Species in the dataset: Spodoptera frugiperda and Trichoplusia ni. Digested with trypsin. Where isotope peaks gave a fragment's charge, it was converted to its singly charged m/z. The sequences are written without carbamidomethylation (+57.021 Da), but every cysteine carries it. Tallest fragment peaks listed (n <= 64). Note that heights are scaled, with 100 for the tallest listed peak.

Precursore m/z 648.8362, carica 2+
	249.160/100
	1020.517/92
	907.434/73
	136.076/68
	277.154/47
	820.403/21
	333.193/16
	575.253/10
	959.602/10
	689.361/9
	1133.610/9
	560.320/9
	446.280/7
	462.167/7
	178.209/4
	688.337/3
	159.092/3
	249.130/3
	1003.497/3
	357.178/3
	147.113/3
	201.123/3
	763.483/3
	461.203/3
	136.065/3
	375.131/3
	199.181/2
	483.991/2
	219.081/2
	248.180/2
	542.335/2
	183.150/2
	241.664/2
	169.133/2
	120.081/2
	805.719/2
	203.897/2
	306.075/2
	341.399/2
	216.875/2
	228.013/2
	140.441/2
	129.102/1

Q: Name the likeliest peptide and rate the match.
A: YLLSMENLWK
Reliability: 99%

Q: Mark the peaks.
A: 249.160: a2, 1020.517: y8, 907.434: y7, 136.076: immonium Y, 277.154: b2, 820.403: y6, 333.193: y2, 689.361: y5, 1133.610: y9, 560.320: y4, 446.280: y3, 462.167: internal-SMEN, 159.092: immonium W, 1003.497: y8-NH3, 357.178: internal-ENL, 147.113: y1, 201.123: internal-LS, 461.203: internal-LSME, 375.131: internal-MEN, 219.081: internal-SM, 129.102: y1-H2O

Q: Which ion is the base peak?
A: m/z 249.160: a2, the first 2 residues (YL), charge 1+, minus CO.

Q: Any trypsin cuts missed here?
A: Zero missed sites.

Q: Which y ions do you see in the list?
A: y1, y2, y3, y4, y5, y6, y7, y8 and y9.

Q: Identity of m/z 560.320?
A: The ion y4 gives the peak at m/z 560.320; it corresponds to the last 4 residues (NLWK), charge 1+.